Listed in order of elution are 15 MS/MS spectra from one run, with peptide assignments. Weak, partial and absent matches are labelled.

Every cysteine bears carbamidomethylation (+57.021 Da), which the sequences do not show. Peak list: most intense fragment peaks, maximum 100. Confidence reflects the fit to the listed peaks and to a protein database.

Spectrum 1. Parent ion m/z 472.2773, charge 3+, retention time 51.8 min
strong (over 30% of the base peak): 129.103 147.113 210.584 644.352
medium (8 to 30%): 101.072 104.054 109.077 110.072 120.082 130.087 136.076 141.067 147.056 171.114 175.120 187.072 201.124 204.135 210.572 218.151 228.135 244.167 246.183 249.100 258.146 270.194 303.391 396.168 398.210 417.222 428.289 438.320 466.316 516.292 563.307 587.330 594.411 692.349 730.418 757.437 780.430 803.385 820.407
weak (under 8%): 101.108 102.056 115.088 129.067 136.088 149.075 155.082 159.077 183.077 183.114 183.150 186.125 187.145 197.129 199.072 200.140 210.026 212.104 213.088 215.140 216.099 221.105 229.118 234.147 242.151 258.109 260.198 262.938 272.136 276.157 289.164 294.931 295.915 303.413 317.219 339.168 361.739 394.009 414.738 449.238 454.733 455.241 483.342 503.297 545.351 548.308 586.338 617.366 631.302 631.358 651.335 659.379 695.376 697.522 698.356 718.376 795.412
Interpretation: RLPVKQESSLEK at M+1
Estimated probability: 99%
Elemental formula: C61H108N18O20
Matched intensity: 31%
Bonds covered: 7 of 11
Measured neutral mass: 1413.810 Da (M+1 peak)
Marked peaks: 101.07 Q immonium; 101.11 K immonium; 102.06 E immonium; 129.10 y1-H2O; 130.09 y1-NH3; 147.11 y1; 175.12 b3-H2O++; 258.15 y2-H2O; 270.19 b2; 276.16 y2; 361.74 b6++; 438.32 a4; 466.32 b4; 563.31 y5; 594.41 b5; 692.35 y6; 803.39 y7-NH3; 820.41 y7

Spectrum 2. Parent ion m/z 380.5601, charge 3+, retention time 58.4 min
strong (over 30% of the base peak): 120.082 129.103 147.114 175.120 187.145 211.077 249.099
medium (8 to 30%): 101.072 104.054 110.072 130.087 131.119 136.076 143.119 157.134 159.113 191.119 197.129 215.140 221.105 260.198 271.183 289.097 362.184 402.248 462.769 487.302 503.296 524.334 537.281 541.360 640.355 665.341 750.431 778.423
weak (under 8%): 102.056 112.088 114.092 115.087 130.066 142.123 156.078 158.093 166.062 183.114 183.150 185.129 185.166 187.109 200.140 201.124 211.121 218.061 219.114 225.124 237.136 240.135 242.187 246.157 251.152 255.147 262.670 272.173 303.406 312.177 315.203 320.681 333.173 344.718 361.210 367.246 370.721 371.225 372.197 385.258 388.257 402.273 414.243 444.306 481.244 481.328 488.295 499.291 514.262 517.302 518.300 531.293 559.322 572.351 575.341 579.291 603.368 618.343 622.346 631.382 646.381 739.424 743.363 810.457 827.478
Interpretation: TLPPRADQIK at M+1
Estimated probability: 99%
Elemental formula: C50H87N15O15
Matched intensity: 34%
Bonds covered: 5 of 9
Measured neutral mass: 1138.658 Da (M+1 peak)
Marked peaks: 101.07 Q immonium; 112.09 R-NH3 immonium; 129.10 y1-H2O; 130.09 y1-NH3; 147.11 y1; 187.15 a2; 197.13 b2-H2O; 215.14 b2; 242.19 y2-H2O; 260.20 y2; 388.26 y3; 414.24 y7++; 462.77 y8++; 537.28 PPRAD internal; 665.34 PPRADQ internal; 810.46 y7-NH3; 827.48 y7

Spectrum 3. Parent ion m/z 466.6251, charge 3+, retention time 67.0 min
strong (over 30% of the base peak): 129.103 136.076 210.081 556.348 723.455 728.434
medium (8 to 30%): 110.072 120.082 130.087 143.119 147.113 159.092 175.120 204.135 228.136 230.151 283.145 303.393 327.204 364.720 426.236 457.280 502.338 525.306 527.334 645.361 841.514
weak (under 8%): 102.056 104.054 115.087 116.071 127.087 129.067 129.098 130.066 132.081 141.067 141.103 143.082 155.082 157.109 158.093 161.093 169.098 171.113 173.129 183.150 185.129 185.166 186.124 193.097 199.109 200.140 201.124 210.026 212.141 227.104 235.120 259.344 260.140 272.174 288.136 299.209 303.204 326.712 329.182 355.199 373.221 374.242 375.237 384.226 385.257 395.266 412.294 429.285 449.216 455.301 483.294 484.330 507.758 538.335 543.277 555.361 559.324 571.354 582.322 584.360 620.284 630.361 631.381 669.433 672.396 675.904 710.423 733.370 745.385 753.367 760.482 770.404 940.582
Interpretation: TKGGIVLPEKAVGK at M+1
Estimated probability: 99%
Elemental formula: C63H113N17O18
Matched intensity: 49%
Bonds covered: 11 of 13
Measured neutral mass: 1396.853 Da (M+1 peak)
Marked peaks: 102.06 E immonium; 129.10 y1-H2O; 130.09 y1-NH3; 147.11 y1; 186.12 y2-H2O; 204.14 y2; 212.14 b2-H2O; 228.14 GGI internal; 230.15 b2; 299.21 KAV internal; 303.20 y3; 327.20 GGIV internal; 329.18 EKA internal; 355.20 PEK internal; 364.72 y7++; 374.24 y4; 375.24 b8-NH3++; 426.24 PEKA internal; 429.29 a5; 457.28 b5; 502.34 y5; 525.31 PEKAV internal; 527.33 y10++; 538.34 b6-H2O; 556.35 b6; 584.36 y12++; 631.38 y6; 669.43 b7; 710.42 y7-H2O; 728.43 y7; 841.51 y8; 940.58 y9

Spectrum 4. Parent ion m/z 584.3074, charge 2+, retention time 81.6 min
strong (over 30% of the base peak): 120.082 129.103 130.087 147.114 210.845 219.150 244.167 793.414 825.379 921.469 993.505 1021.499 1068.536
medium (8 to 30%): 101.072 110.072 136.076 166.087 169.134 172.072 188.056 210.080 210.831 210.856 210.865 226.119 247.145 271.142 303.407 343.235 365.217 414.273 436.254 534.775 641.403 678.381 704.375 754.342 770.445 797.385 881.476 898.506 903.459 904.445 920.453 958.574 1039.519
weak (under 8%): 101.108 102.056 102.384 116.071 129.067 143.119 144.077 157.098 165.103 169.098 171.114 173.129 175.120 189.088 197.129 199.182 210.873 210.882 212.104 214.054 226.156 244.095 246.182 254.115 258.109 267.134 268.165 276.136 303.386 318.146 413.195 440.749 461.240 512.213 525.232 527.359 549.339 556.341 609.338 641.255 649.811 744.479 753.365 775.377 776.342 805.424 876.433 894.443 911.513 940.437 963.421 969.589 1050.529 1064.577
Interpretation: VFQDEIAPVK plus a sodium ion in place of a proton (+21.982 Da), site not determined
Estimated probability: 90%
Measured neutral mass: 1166.600 Da
Marked peaks: 101.07 Q immonium; 101.11 K immonium; 102.06 E immonium; 120.08 F immonium; 129.10 y1-H2O; 130.09 y1-NH3; 147.11 y1; 169.10 AP internal; 169.13 PV-CO internal; 197.13 PV internal; 219.15 a2; 246.18 y2; 247.15 b2; 268.17 APV internal; 276.14 FQ internal; 343.24 y3; 414.27 y4; 461.24 y8++; 512.21 b4; 527.36 y5; 534.78 y9++; 641.26 b5; 754.34 b6; 793.41 y7; 797.39 a7; 825.38 b7; 903.46 y8-H2O; 904.45 y8-NH3; 921.47 y8; 993.51 a9; 1021.50 b9; 1050.53 y9-H2O; 1068.54 y9

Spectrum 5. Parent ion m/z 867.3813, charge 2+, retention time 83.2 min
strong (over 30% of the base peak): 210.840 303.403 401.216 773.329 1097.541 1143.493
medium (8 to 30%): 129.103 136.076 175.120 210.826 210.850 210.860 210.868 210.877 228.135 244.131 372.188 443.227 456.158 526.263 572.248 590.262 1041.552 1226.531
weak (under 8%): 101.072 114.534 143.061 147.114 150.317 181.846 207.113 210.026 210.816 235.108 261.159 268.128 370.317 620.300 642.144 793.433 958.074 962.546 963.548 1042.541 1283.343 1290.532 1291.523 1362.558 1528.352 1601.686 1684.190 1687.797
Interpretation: SGVQAM(ox)PSWPCDPER at M+1
Estimated probability: 99%
Elemental formula: C72H109N21O25S2
Matched intensity: 39%
Bonds covered: 7 of 14
Measured neutral mass: 1732.748 Da (M+1 peak)
Marked peaks: 101.07 Q immonium; 175.12 y1; 244.13 b3; 372.19 b4; 401.22 y3; 443.23 b5; 526.26 b6-CH4SO; 572.25 y9++; 590.26 b6; 773.33 y6; 1143.49 y9; 1226.53 y10-CH4SO; 1290.53 y10

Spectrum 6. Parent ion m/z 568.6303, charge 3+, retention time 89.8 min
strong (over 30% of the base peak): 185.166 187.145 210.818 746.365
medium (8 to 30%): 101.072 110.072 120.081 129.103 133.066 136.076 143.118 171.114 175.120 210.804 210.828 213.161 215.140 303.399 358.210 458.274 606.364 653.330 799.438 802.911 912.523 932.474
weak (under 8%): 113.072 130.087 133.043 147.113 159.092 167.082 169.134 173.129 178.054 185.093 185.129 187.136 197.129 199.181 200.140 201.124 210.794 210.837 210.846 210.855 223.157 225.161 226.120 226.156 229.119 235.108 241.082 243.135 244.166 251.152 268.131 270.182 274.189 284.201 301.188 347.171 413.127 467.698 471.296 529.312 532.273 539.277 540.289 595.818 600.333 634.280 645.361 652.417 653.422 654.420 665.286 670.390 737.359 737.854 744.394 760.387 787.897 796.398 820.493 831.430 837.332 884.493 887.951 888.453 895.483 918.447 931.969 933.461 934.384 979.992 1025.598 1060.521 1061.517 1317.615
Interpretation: unknown
Measured neutral mass: 1702.869 Da

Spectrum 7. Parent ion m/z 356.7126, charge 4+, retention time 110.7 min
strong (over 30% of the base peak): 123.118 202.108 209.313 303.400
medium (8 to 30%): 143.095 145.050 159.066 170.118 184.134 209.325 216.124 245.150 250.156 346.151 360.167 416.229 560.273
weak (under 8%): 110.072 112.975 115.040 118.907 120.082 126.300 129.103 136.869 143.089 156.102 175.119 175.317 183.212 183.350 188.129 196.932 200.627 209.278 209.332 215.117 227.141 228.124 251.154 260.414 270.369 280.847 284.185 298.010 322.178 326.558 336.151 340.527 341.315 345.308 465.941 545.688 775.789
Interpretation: unknown
Measured neutral mass: 1422.821 Da

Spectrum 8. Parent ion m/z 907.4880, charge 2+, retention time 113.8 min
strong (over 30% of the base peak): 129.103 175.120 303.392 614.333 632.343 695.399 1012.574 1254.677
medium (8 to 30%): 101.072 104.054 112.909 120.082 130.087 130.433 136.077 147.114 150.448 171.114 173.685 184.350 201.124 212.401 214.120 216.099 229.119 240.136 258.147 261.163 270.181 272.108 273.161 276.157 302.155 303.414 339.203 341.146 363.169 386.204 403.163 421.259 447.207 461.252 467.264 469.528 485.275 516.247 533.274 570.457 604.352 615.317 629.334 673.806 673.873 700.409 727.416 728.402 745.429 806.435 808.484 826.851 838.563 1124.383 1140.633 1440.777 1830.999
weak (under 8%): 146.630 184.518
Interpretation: LGMASVNQGFLGLNHVR at M+1
Estimated probability: 99%
Elemental formula: C79H129N25O22S
Matched intensity: 28%
Bonds covered: 9 of 16
Measured neutral mass: 1812.961 Da (M+1 peak)
Marked peaks: 101.07 Q immonium; 104.05 M immonium; 120.08 F immonium; 171.11 b2; 175.12 y1; 240.14 ASV-H2O internal; 258.15 ASV internal; 302.16 b3; 695.40 y6; 808.48 y7; 1012.57 y9; 1140.63 y10; 1254.68 y11; 1440.78 y13

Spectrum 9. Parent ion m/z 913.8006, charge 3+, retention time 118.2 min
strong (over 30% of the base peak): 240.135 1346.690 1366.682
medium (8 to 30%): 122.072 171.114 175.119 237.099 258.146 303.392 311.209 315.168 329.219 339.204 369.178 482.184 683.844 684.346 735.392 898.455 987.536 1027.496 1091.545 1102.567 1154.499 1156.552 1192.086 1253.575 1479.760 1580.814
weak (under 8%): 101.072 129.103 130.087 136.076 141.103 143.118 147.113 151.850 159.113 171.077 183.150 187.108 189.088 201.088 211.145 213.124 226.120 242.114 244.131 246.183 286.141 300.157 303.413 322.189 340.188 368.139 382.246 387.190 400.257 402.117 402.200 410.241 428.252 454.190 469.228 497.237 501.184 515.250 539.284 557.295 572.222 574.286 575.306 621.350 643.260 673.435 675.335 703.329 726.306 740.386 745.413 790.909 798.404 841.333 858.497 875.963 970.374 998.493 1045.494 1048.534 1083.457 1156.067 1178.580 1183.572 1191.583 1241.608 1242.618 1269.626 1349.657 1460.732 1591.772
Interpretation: LGSVAESTQDGITLPLEEYNGNKFR at M+1
Estimated probability: 99%
Elemental formula: C119H188N32O42
Matched intensity: 60%
Bonds covered: 17 of 24
Measured neutral mass: 2738.380 Da (M+1 peak)
Marked peaks: 101.07 Q immonium; 136.08 Y immonium; 143.12 a2; 159.11 SV-CO internal; 171.08 ST-H2O internal; 171.11 b2; 175.12 y1; 183.15 LP-CO internal; 187.11 SV internal; 189.09 ST internal; 201.09 AE internal; 211.15 LP internal; 226.12 GSV-H2O internal; 240.14 b3-H2O; 244.13 GSV internal; 258.15 b3; 286.14 DGI internal; 300.16 VAE internal; 315.17 GSVA internal; 322.19 y2; 339.20 b4-H2O; 340.19 PLE internal; 387.19 SVAE internal; 400.26 a5; 410.24 b5-H2O; 428.25 b5; 469.23 PLEE internal; 539.28 b6-H2O; 557.30 b6; 621.35 y5; 675.34 y11-NH3++; 683.84 y11++; 684.35 y11++ M+1; 735.39 y6; 740.39 y12++; 790.91 y13++; 875.96 y15++; 898.46 y7; 1027.50 y8; 1091.55 y19++; 1156.07 y20++; 1156.55 y9; 1191.58 y21++; 1192.09 y21++ M+1; 1241.61 b13-H2O; 1242.62 b13-H2O M+1; 1269.63 y10; 1349.66 y11-NH3; 1366.68 y11; 1479.76 y12; 1580.81 y13

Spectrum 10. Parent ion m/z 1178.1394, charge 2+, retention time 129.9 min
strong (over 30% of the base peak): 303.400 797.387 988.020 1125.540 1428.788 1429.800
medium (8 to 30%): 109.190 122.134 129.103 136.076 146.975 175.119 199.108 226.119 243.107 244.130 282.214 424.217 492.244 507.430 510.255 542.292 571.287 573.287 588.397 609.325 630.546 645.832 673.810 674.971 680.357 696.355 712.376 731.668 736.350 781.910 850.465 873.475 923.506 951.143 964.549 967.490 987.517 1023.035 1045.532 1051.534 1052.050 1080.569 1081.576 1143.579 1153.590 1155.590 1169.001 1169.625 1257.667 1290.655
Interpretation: VRQGNVQELEHTIGLAVEAYK at M+1
Estimated probability: 90%
Elemental formula: C103H168N30O33
Matched intensity: 25%
Bonds covered: 9 of 20
Measured neutral mass: 2354.264 Da (M+1 peak)
Marked peaks: 129.10 y1-H2O; 136.08 Y immonium; 492.24 y4-H2O; 510.26 y4; 609.33 y5; 645.83 b11++; 680.36 y6; 696.36 b12++; 850.47 y8; 873.48 b16++; 987.52 b18++; 988.02 b18++ M+1; 1023.04 b19++; 1153.59 b10; 1290.66 b11

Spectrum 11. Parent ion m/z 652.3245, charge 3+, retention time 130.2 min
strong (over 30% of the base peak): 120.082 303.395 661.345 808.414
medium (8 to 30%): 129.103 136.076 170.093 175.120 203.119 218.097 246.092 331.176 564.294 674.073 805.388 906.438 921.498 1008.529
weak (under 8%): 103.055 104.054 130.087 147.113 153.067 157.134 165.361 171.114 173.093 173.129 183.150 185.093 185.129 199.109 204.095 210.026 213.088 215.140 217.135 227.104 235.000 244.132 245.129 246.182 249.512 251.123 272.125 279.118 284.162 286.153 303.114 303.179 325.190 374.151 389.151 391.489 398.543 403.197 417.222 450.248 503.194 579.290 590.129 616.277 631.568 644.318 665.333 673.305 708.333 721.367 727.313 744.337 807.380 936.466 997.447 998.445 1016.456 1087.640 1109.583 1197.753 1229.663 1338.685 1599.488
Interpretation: FM(ox)TTVEPLLTPEEFQR at M+1
Estimated probability: 85%
Elemental formula: C88H136N20O28S
Matched intensity: 22%
Bonds covered: 8 of 15
Measured neutral mass: 1953.952 Da (M+1 peak)
Marked peaks: 104.05 M immonium; 120.08 F immonium; 175.12 y1; 286.15 y2-NH3; 303.18 y2; 403.20 y6++; 450.25 y3; 579.29 y4; 708.33 y5; 805.39 y6; 906.44 y7; 1229.66 y10

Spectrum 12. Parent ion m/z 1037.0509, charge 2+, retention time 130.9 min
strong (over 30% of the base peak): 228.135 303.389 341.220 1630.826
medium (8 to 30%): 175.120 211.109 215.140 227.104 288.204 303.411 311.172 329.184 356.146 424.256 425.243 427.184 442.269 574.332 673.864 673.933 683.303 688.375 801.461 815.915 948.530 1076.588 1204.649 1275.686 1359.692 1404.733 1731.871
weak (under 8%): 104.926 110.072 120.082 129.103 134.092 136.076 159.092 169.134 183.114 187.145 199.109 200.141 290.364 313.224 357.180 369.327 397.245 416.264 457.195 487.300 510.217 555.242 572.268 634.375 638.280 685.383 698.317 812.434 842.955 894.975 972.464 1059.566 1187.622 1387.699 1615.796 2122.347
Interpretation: INITPEEAQQFLNSAQLR at M+1
Estimated probability: 99%
Elemental formula: C90H146N26O30
Matched intensity: 78%
Bonds covered: 15 of 17
Measured neutral mass: 2072.087 Da (M+1 peak)
Marked peaks: 120.08 F immonium; 175.12 y1; 187.15 IT-CO internal; 199.11 TP internal; 200.14 a2; 211.11 b2-NH3; 215.14 IT internal; 227.10 PE internal; 228.14 b2; 288.20 y2; 311.17 NIT-H2O internal; 313.22 a3; 329.18 NIT internal; 341.22 b3; 356.15 PEE internal; 416.26 y3; 424.26 b4-H2O; 425.24 b4-NH3; 427.18 PEEA internal; 442.27 b4; 457.20 TPEE internal; 487.30 y4; 555.24 PEEAQ internal; 574.33 y5; 683.30 PEEAQQ internal; 688.38 y6; 801.46 y7; 815.92 y14++; 948.53 y8; 1059.57 y9-NH3; 1076.59 y9; 1187.62 y10-NH3; 1204.65 y10; 1275.69 y11; 1387.70 y12-NH3; 1404.73 y12; 1630.83 y14; 1731.87 y15

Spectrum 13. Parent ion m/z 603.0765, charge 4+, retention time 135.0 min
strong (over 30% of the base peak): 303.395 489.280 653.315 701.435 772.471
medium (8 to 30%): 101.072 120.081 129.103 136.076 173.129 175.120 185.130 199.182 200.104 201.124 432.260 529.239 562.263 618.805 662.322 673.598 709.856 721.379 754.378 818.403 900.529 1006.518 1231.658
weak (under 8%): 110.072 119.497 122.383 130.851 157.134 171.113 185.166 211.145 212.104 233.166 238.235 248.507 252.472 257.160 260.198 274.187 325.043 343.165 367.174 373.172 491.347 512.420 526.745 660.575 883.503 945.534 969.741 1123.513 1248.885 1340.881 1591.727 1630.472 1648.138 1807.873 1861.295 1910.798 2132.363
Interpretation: REGADVHTDAAISLAQAVLGGTVR at M+2
Estimated probability: 99%
Elemental formula: C101H171N33O35
Matched intensity: 58%
Bonds covered: 12 of 23
Measured neutral mass: 2408.277 Da (M+2 peak)
Marked peaks: 101.07 Q immonium; 110.07 H immonium; 157.13 AI-CO internal; 171.11 AV internal; 173.13 IS-CO internal; 175.12 y1; 185.13 AI internal; 200.10 AQ internal; 201.12 IS internal; 257.16 y2-NH3; 274.19 y2; 343.17 GADV internal; 432.26 y4; 489.28 y5; 526.75 b10++; 529.24 b5; 562.26 b11++; 618.81 b12++; 653.32 b13-H2O++; 662.32 b13++; 701.44 y7; 709.86 b14-H2O++; 754.38 b15++; 772.47 y8; 818.40 b16++; 883.50 y9-NH3; 900.53 y9; 1123.51 b11

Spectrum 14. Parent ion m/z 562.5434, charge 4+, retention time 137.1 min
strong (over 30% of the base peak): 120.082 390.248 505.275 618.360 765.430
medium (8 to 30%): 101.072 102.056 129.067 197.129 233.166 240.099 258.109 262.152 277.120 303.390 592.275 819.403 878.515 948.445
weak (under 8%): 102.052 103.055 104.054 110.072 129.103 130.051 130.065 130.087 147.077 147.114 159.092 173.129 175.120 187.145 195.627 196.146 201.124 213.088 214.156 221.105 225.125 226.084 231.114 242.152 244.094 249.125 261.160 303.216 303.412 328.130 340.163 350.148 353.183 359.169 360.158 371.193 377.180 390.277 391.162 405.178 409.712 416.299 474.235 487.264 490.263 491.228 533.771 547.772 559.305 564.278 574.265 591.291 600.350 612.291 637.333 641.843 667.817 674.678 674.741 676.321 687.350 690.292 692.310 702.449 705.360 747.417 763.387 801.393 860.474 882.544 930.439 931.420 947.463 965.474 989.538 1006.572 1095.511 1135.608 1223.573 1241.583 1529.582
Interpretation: QLEHTLNEFEQLFLN(deam)SRK
Estimated probability: 99%
Elemental formula: C100H155N27O32
Matched intensity: 75%
Bonds covered: 13 of 17
Measured neutral mass: 2246.144 Da
Marked peaks: 101.07 a1; 102.06 E immonium; 110.07 H immonium; 120.08 F immonium; 129.10 y1-H2O; 130.09 y1-NH3; 147.11 y1; 195.63 y3++; 214.16 a2; 225.13 b2-NH3; 226.08 NE-H2O internal; 233.17 LF-CO internal; 240.10 EQ-H2O internal; 242.15 b2; 244.09 NE internal; 249.13 EF-CO internal; 258.11 EQ internal; 261.16 LF internal; 277.12 EF internal; 303.22 y2; 353.18 b3-H2O; 359.17 N(deam)SR internal; 371.19 b3; 390.25 y3; 391.16 NEF internal; 405.18 FEQ internal; 409.71 b7-H2O++; 474.24 b8-H2O++; 487.26 y4-H2O; 491.23 b4-NH3; 505.28 y4; 547.77 b9-H2O++; 559.31 y9-H2O++; 591.29 b5-H2O; 592.28 b5-NH3; 600.35 y5-H2O; 612.29 b10-H2O++; 618.36 y5; 641.84 y10++; 676.32 b11-H2O++; 705.36 b6-NH3; 747.42 y6-H2O; 763.39 y12++; 765.43 y6; 819.40 b7-NH3; 878.52 y7; 947.46 b8-H2O; 948.45 b8-NH3; 965.47 b8; 989.54 y8-NH3; 1006.57 y8; 1095.51 b9-NH3; 1135.61 y9; 1223.57 b10-H2O; 1241.58 b10

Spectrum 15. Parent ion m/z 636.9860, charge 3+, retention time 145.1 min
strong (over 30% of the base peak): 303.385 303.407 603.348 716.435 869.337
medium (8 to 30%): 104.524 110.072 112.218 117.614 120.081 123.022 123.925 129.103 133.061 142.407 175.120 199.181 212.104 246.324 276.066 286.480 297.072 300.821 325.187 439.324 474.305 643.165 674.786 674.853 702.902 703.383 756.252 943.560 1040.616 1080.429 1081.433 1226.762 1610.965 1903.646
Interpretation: DCETDIIPNILESIVR plus a sodium ion in place of a proton (+21.982 Da), site not determined
Estimated probability: 90%
Measured neutral mass: 1907.936 Da
Marked peaks: 175.12 y1; 276.07 b2; 325.19 IPN internal; 474.31 y4; 603.35 y5; 643.17 b5; 716.44 y6; 756.25 b6; 869.34 b7; 943.56 y8; 1040.62 y9; 1080.43 b9; 1081.43 b9 M+1

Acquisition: The biological material was derived from Drosophila melanogaster. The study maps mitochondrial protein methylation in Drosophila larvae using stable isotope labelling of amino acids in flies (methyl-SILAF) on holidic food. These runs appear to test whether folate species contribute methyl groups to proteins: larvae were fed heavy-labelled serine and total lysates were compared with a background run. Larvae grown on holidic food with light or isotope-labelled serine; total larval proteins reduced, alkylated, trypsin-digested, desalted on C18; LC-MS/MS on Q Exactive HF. Digestion protease: trypsin. The data were collected using HCD fragmentation.